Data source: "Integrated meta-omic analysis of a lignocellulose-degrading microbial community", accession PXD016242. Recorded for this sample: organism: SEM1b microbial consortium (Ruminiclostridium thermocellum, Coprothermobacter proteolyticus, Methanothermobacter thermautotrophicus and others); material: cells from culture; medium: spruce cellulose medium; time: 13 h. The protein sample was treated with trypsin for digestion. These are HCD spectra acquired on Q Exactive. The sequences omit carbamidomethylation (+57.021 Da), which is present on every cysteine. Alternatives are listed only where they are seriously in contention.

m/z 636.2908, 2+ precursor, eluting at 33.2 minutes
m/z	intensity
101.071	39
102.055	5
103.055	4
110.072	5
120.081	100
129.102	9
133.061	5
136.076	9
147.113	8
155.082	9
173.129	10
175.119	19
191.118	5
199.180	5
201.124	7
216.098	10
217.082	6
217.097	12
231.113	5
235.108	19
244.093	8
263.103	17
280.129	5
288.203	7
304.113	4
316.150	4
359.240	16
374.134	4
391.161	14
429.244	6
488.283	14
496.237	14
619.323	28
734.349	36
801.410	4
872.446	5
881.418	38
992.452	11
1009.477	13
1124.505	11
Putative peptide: FDQFDMEALR (prob. 0.99)
Modifications: none; Elemental formula: C56H82N14O18S; Theoretical neutral mass: 1270.5652 Da; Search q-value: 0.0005; Species: Acetivibrio thermocellus; Observed mass: 1270.567 Da; Order taken from the database: none
Peaks accounted for: immonium F at 120.081, immonium Q at 101.071, y7 at 881.418, y6 at 734.349, y5 at 619.323, y1 at 175.119, a2 at 235.108, b2 at 263.103, y3 at 359.240, y8-H2O++ at 496.237, y4 at 488.283, b3 at 391.161, y8 at 1009.477, y9 at 1124.505, y8-NH3 at 992.452, int(DQ-CO) at 216.098, int(DQ) at 244.093, y2 at 288.203, immonium E at 102.055, b3-NH3 at 374.134